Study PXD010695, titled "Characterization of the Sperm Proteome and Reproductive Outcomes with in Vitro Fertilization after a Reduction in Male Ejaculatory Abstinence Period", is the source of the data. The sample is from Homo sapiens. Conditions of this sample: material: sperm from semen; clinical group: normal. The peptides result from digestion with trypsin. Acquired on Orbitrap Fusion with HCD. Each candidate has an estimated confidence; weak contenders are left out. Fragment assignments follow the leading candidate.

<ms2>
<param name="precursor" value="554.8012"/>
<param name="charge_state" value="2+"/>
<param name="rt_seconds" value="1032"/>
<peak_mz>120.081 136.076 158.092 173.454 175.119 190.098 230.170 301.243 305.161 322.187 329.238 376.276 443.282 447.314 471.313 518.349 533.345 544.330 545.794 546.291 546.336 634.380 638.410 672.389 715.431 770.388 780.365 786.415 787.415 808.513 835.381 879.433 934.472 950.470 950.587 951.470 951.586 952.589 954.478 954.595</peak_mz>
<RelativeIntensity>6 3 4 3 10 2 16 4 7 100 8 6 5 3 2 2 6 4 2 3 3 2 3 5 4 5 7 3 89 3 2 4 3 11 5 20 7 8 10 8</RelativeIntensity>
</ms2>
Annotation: 175.12 y1; 322.19 y2; 780.37 y6; 329.24 b1; 443.28 b2; 544.33 b3; 672.39 b4; 787.42 b5; 158.09 y1-NH3; 305.16 y2-NH3; 770.39 b5-NH3; 301.24 a1; 545.79 prec-H2O++; 546.29 prec-NH3++; 120.08 immonium F; 230.17 cleaved tag
Peptide matches:
- [TMT6plex]-VNTQDFR 99%
Elemental formula: C45[13C]4H78N13[15N]O15
Error: +0.3 ppm
Protein's organism: Homo sapiens
Neutral mass: 1107.588 Da
Stretches of unproven order: none